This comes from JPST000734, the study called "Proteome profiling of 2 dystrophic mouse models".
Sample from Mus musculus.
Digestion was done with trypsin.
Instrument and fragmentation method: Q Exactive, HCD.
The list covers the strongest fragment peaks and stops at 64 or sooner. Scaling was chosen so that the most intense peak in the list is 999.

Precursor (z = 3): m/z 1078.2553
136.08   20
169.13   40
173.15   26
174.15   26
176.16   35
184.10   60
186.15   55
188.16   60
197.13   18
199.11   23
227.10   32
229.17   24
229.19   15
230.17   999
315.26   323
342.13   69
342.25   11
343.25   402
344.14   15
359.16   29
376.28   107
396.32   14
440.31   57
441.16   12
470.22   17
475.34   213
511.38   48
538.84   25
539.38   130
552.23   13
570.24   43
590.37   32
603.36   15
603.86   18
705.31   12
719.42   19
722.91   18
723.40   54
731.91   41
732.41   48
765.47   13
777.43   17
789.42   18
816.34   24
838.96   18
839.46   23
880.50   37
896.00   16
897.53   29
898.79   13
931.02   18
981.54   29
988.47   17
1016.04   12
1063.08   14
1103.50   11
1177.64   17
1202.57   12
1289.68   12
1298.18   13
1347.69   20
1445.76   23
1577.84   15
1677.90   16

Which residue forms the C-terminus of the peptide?
K = lysine.

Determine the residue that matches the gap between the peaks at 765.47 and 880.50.
Subtraction gives 115.03, which matches the residue mass of aspartate (D) (115.03).

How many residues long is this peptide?
Length: 21 residues.

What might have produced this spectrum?
(+229.16)-IPVPEDK(+100.02)YTALVDQEEK(+229.16)EDVK(+229.16), probability 90%

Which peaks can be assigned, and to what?
| m/z | ion |
|---|---|
| 136.08 | imm(Y) |
| 169.13 | int PV-CO |
| 197.13 | int PV |
| 199.11 | int PE-CO |
| 227.10 | int PE |
| 230.17 | whole tag |
| 315.26 | a1 |
| 342.13 | int PED |
| 343.25 | b1 |
| 344.14 | int DK(+100.02) |
| 376.28 | y1 |
| 440.31 | b2 |
| 475.34 | y2 |
| 511.38 | a3 |
| 538.84 | y5++ |
| 539.38 | b3 |
| 570.24 | int PEDK(+100.02) |
| 590.37 | y3 |
| 603.36 | y6++ |
| 603.86 | y6++ M+1 |
| 719.42 | y4 |
| 722.91 | y8-H2O++ |
| 723.40 | y8-NH3++ |
| 731.91 | y8++ |
| 732.41 | y8++ M+1 |
| 765.47 | b5 |
| 789.42 | y9++ |
| 838.96 | y10++ |
| 839.46 | y10++ M+1 |
| 880.50 | b6 |
| 898.79 | y18+++ |
| 931.02 | y12++ |
| 981.54 | y13++ |
| 1063.08 | y14++ |
| 1347.69 | y18++ |
| 1445.76 | y20++ |
| 1577.84 | y9 |